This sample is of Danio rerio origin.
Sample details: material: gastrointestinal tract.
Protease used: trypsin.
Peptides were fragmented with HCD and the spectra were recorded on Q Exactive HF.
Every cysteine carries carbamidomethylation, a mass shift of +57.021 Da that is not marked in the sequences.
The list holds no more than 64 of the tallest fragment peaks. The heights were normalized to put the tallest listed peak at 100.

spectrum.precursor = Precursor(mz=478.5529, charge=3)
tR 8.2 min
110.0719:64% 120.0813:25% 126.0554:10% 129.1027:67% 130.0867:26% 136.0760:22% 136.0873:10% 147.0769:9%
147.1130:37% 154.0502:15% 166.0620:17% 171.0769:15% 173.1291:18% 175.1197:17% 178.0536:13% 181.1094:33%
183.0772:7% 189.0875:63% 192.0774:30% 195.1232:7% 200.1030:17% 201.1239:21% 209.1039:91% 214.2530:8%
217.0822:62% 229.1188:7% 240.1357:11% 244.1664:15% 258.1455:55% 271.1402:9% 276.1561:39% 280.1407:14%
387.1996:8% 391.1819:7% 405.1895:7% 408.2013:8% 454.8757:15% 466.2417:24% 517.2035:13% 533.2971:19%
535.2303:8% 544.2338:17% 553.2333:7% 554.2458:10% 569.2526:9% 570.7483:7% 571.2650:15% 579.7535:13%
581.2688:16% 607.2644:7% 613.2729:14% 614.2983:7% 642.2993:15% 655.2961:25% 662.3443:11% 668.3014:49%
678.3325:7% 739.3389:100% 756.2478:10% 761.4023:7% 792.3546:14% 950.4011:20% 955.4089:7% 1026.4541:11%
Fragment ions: 147.1130 is y1 | 276.1561 is y2 | 391.1819 is y3 | 554.2458 is y4 | 655.2961 is y5 | 792.3546 is y6 | 955.4089 is y7 | 1026.4541 is y8 | 613.2729 is y10(2+) | 454.8757 is y11(3+) | 209.1039 is b2 | 280.1407 is b3 | 408.2013 is b4 | 642.2993 is b6 | 579.7535 is b10(2+) | 129.1027 is y1-18 | 130.0867 is y1-17 | 258.1455 is y2-18 | 569.2526 is y9-17(2+) | 570.7483 is b10-18(2+) | 181.1094 is a2 | 271.1402 is int(AQA) | 517.2035 is int(HTYD) | 110.0719 is imm H | 136.0760 is imm Y
Best match: AHAQAYHTYDEK (high)
Mods: none
Molecular formula: C63H88N18O21
Monoisotopic mass: 1432.6371 Da
Precursor error: -0.2 ppm
Intensity explained: 46%
Cleavages seen: 11 of 11
Measured neutral mass: 1432.637 Da
Another precursor seems to contribute: SEASDYQR (2+), giving 175.1197 is y1 | 217.0822 is b2 | 466.2417 is y3 | 581.2688 is y4 | 668.3014 is y5 | 739.3389 is y6